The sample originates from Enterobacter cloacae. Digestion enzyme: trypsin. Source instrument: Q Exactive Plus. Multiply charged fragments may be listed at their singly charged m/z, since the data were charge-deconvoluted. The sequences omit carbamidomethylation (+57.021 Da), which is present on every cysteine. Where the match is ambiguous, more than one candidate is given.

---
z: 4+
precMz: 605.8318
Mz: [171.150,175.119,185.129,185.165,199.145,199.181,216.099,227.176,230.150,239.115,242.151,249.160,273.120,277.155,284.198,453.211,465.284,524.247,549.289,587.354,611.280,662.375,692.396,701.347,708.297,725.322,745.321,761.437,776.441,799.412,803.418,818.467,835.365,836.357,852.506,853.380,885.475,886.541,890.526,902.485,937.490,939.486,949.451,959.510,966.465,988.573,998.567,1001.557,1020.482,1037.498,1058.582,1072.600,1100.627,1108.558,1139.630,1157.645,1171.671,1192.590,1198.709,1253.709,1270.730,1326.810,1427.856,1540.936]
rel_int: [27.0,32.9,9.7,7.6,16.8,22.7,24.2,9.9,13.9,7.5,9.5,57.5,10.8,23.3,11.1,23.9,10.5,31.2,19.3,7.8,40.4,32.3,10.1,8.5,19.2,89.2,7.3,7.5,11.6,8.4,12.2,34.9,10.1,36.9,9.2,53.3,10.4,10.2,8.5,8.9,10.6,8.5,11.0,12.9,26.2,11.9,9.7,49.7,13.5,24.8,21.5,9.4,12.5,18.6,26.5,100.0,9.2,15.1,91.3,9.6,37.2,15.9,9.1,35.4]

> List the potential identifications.
* VVLVHGNGPQVGLLALQNSAYDR, probability 99%

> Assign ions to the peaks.
171.150 is a2, 175.119 is y1, 185.129 is internal LA, 199.145 is b2, 199.181 is internal LL-CO, 227.176 is internal LL, 242.151 is internal LQ, 273.120 is y2-NH3, 284.198 is internal GLL, 453.211 is y3, 524.247 is y4, 611.280 is y5, 708.297 is y6-NH3, 725.322 is y6, 776.441 is b8, 835.365 is y7-H2O, 836.357 is y7-NH3, 853.380 is y7, 966.465 is y8, 1001.557 is b10, 1020.482 is y9-NH3, 1037.498 is y9, 1100.627 is b11, 1139.630 is b12-H2O, 1157.645 is b12, 1253.709 is b13-NH3, 1270.730 is b13

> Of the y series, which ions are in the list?
y1, y3, y4, y5, y6, y7, y8 and y9.

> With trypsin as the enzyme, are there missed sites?
None.